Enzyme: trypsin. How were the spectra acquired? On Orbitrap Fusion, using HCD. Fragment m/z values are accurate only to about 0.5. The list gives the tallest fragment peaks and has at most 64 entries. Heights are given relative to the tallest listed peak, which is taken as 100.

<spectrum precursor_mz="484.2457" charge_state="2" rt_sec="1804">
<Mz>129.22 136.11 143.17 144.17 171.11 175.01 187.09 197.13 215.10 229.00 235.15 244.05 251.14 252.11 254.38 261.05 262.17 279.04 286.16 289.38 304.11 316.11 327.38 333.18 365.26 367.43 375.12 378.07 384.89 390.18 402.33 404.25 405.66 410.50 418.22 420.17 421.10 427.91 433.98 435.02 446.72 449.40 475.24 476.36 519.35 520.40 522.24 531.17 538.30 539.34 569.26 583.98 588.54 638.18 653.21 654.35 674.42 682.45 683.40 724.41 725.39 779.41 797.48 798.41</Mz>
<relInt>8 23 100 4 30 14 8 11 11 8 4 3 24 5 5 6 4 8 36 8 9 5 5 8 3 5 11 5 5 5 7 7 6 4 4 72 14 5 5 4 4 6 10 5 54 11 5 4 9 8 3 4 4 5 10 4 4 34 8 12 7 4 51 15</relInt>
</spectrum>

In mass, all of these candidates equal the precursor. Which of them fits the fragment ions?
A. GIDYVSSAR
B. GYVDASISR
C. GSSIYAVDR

A fits best.

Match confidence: 0.99
Ion assignments: a2 (143.17) | y4 (420.17) | y5 (519.35) | y7 (797.48) | b3 (286.16) | y6 (682.45) | b2 (171.11) | y5-H2O 2+ (251.14) | Imm-Y (136.11) | y7 isotope (798.41) | y1 (175.01) | y4 isotope (421.10) | y5 isotope (520.40) | p-H2O 2+ (475.24) | y3 (333.18) | y6 isotope (683.40) | b4 (449.40) | y7-H2O (779.41)